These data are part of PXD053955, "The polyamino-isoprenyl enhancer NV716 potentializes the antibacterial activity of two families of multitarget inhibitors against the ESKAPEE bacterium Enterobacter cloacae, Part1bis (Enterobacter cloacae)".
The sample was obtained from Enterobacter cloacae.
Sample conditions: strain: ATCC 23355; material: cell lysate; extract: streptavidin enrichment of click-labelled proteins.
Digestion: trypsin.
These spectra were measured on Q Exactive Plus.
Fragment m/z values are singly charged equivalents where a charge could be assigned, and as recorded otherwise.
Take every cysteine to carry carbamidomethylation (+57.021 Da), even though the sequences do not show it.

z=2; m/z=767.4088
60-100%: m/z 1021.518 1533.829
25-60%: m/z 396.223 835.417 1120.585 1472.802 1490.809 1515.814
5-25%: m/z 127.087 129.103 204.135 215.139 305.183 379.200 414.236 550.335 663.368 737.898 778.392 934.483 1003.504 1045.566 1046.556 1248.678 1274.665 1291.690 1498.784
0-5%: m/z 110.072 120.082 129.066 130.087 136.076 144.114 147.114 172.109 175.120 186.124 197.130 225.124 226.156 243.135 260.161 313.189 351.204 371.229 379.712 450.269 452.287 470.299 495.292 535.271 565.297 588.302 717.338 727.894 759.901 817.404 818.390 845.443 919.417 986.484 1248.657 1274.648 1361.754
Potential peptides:
#1 EIK[Carbamyl]VSVGDKTETGK (confidence 90%)
Mods: carbamylation on K3
Monoisotopic mass: 1532.8046 Da
Precursor mass error: -1.0 ppm
Explained intensity: 53%
Cleavages seen: 11 of 13
Neutral mass: 1532.803 Da
Stretches of unproven order: E1-I2, T10-E11
Peak annotations:
129.10 → y1-18
130.09 → y1-17
147.11 → y1
186.12 → y2-18
204.14 → y2
215.14 → a2
225.12 → b2-18
243.14 → b2
305.18 → y3
396.22 → b3-18
414.24 → b3
495.29 → b4-18
535.27 → y5
663.37 → y6
778.39 → y7
817.40 → y8-18
818.39 → y8-17
835.42 → y8
934.48 → y9
1003.50 → y10-18
1021.52 → y10
1120.59 → y11
1274.67 → y12-17
1291.69 → y12